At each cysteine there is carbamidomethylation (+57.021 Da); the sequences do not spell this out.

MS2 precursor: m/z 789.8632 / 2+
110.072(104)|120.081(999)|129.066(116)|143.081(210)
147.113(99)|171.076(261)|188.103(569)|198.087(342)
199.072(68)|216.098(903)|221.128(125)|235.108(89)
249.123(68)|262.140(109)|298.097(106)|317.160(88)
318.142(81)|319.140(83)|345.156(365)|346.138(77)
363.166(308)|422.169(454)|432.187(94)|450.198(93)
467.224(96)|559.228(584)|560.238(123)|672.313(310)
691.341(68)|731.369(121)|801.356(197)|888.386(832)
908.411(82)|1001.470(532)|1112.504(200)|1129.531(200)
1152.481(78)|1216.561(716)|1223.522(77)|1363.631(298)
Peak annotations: immonium H 110.07 | immonium F 120.08 | y1 147.11 | a2 188.10 | b2-H2O 198.09 | b2-NH3 199.07 | b2 216.10 | internal TF-CO 221.13 | internal FS 235.11 | internal TF 249.12 | y2 262.14 | internal HC 298.10 | b3-H2O 345.16 | b3-NH3 346.14 | b3 363.17 | y3 422.17 | b4-H2O 432.19 | b4 450.20 | internal SELH 467.22 | y4 559.23 | y5 672.31 | b6 691.34 | y6 801.36 | y7 888.39 | y8 1001.47 | y9-NH3 1112.50 | y9 1129.53 | y10 1216.56 | y11 1363.63
Putative peptide: NTFSQLSELHCDK
ID confidence: 0.99
Formula: C66H103N19O24S
Theoretical neutral mass: 1577.7144 Da
Intensity explained: 87%
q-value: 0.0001
Observed mass: 1577.712 Da
Order taken from the database: N1-T2

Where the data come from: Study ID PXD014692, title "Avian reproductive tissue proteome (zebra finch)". The specimen is from Taeniopygia guttata. Gonads dounced in RIPA buffer, 150 µg protein run on NuPAGE gel, 4 molecular-weight fractions per sample, in-gel trypsin digestion, StageTip desalting; EASY-nLC 1200 C18 215-min gradient, Q Exactive HF Top20 DDA, MaxQuant LFQ. Sample details: run type: fraction series; extract: RIPA buffer protein extract, SDS-PAGE in-gel tryptic digest. Peptides were generated by digestion with trypsin. Fragmentation was carried out by HCD.